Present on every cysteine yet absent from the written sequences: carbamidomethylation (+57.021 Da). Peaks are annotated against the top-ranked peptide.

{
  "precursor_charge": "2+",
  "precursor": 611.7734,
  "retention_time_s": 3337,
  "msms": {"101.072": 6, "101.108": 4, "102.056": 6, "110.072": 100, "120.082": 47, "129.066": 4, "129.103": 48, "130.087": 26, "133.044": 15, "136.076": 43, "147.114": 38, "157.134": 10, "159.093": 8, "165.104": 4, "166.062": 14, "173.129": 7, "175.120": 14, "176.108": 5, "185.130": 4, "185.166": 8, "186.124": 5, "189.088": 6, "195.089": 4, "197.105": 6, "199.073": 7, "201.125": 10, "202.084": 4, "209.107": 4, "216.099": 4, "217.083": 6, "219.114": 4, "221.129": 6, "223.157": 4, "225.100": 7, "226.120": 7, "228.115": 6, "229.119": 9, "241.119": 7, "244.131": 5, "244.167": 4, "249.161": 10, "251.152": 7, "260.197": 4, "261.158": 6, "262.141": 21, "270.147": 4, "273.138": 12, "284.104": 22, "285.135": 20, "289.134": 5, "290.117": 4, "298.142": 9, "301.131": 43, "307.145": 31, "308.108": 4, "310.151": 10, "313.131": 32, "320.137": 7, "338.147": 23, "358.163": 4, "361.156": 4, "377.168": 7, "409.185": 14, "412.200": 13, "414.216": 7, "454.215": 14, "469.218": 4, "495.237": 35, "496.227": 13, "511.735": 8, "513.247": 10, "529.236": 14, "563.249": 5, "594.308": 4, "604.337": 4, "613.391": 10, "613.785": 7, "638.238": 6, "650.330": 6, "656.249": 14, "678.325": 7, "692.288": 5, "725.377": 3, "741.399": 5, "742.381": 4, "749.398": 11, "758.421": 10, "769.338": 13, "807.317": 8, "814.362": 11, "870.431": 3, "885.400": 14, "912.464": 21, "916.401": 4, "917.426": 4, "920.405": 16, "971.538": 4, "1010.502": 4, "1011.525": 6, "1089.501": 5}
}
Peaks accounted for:
- 147.114: y1+ +K
- 307.145: y2+ +C
- 454.215: y3+ +F
- 814.362: y6+ +SCI
- 885.400: y7+ +A
- 511.735: y8++ +H
- 338.147: b3+ +[Acetyl]-ASH
- 409.185: b4+ +A
- 656.249: b6+ +SC
- 769.338: b7+ +I
- 916.401: b8+ +F
- 129.103: y1-H2O+
- 130.087: y1-NH3+
- 289.134: y2-H2O+
- 290.117: y2-NH3+
- 320.137: b3-H2O+
- 638.238: b6-H2O+
- 310.151: a3+
- 361.156: int SCI
- 101.108: K immonium
- 110.072: H immonium
- 120.082: F immonium
- 133.044: C(cam) immonium
Match: [Acetyl]-ASHASCIFCK
Certainty: almost certain
Modifications: acetylation on the N-terminus; Monoisotopic mass: 1221.5271 Da; Precursor error: +4.2 ppm; Matched intensity: 39%; From protein: Adenosine 5'-monophosphoramidase HNT1 (HNT1, Q59WG0); Measured neutral mass: 1221.532 Da; Order taken from the database: A1-S2, S5-C6
Probable second peptide in the scan: YHLDEWDDK (2+), giving y2+ 262.141, b2+ 301.131, y3+ 377.168, b3+ 414.216, y4+ 563.249, y5+ 692.288, y6+ 807.317, y7+ 920.405

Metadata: The biological material was derived from Candida albicans. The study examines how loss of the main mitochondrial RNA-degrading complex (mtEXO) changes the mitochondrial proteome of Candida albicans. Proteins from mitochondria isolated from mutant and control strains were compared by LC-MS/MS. Sample details: material: isolated mitochondria; extract: FASP trypsin digest. The digestion used trypsin. MS/MS on LTQ Orbitrap Elite, fragmentation by HCD.